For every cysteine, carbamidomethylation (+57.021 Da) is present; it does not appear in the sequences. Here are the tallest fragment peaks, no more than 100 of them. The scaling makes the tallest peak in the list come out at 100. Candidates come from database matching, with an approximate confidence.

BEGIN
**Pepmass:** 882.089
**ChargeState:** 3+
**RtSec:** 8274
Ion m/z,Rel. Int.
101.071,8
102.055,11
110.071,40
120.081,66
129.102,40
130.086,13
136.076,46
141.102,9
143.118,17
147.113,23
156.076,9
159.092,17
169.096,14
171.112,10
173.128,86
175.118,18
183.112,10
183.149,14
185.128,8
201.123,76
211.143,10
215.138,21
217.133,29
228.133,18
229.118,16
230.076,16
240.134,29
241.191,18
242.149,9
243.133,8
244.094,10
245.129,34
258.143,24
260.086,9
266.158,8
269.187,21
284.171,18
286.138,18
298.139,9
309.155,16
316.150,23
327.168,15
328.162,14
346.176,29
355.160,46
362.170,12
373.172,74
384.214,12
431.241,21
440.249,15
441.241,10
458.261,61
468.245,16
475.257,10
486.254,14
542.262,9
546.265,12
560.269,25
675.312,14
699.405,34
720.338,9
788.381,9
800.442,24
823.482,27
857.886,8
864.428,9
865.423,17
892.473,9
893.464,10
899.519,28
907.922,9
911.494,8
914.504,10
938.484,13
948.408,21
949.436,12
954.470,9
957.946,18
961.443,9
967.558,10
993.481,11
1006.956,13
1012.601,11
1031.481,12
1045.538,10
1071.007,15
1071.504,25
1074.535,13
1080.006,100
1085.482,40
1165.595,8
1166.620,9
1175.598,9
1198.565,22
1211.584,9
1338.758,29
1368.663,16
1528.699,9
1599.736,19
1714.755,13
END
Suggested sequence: SLDGIPFTVDACGLIHCIEDFHK (very high)
PTMs: only the fixed ones; Elemental formula: C117H178N30O36S2; Theoretical neutral mass: 2643.2461 Da; Intensity explained: 62%; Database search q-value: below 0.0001; Protein's organism: Mus musculus
Identified fragments:
ion	m/z
E immonium	102.055
H immonium	110.071
F immonium	120.081
y1-H2O	129.102
y1-NH3	130.086
int(GI-CO)	143.118
y1	147.113
int(GI)	171.112
a2	173.128
b2-H2O	183.112
int(IP-CO)	183.149
b2	201.123
int(IP)	211.143
int(IE-CO)	215.138
int(PF-CO)	217.133
int(LD)	229.118
int(IE)	243.133
int(PF)	245.129
y2	284.171
int(LDG)	286.138
b3-H2O	298.139
b3	316.150
int(PFT-H2O)	328.162
int(PFT)	346.176
b4-H2O	355.160
b4	373.172
y3	431.241
a5	458.261
b5-H2O	468.245
b5	486.254
y4	546.265
int(PFTVD)	560.269
y5	675.312
y6	788.381
y14++	857.886
y16-NH3++	949.436
y16++	957.946
y17++	1031.481
y18-H2O++	1071.007
y18-NH3++	1071.504
y18++	1080.006
y8	1085.482
y9	1198.565
y11	1368.663
y12	1528.699
y13	1599.736
y14	1714.755

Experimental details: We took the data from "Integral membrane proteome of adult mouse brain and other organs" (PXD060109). The sample was prepared from Mus musculus. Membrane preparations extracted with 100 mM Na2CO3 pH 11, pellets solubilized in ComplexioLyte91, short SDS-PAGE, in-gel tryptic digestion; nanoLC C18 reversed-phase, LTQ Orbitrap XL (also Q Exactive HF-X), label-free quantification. Sample details: genotype: wild type; material: bladder; extract: integral membrane fraction (carbonate-extracted); time: adult. The proteins had been digested by trypsin.